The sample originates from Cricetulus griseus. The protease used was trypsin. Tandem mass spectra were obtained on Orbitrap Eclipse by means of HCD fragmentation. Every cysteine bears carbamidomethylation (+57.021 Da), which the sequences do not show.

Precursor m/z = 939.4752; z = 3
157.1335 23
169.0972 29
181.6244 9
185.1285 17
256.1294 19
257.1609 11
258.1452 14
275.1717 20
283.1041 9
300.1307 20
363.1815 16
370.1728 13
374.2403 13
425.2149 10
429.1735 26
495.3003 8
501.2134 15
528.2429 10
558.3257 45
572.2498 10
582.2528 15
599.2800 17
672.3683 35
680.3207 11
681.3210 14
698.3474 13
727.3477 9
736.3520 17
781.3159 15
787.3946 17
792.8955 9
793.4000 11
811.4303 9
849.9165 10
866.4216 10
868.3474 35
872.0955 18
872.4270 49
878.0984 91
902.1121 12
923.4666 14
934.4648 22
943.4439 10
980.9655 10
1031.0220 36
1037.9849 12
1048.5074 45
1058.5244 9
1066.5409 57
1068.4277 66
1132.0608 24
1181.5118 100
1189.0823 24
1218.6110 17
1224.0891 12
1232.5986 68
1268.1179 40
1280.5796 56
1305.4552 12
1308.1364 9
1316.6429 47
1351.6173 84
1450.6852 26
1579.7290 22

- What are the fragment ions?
  y2 275.1717
y3 374.2403
y5 558.3257
y6 672.3683
y7 787.3946
y8 934.4648
y9 1048.5074
y11 1218.6110
y19^2 1031.0220
y20^2 1066.5409
y21^2 1132.0608
y22^2 1189.0823
y23^2 1232.5986
y24^2 1268.1179
y25^2 1316.6429
y25^3 878.0984
b2 185.1285
y2-H2O 257.1609
y2-NH3 258.1452
y23-NH3^2 1224.0891
y25-NH3^2 1308.1364
a2 157.1335
internal-PAS 256.1294
internal-PASN 370.1728
internal-PASNM 501.2134
internal-PASNMA 572.2498

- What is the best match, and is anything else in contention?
  LAPASNMASQRPVSSTGINFDNPSVQK
Confidence: firm
Looks chimeric with: NGQEVAVLEASSSEDMGR (2+), giving b3 300.1307, y3 363.1815, b4 429.1735, b5 528.2429, b6 599.2800, b7 698.3474, y7 781.3159, b8 811.4303, y8 868.3474, y10 1068.4277, y11 1181.5118, y12 1280.5796, y13 1351.6173, y14 1450.6852, y15 1579.7290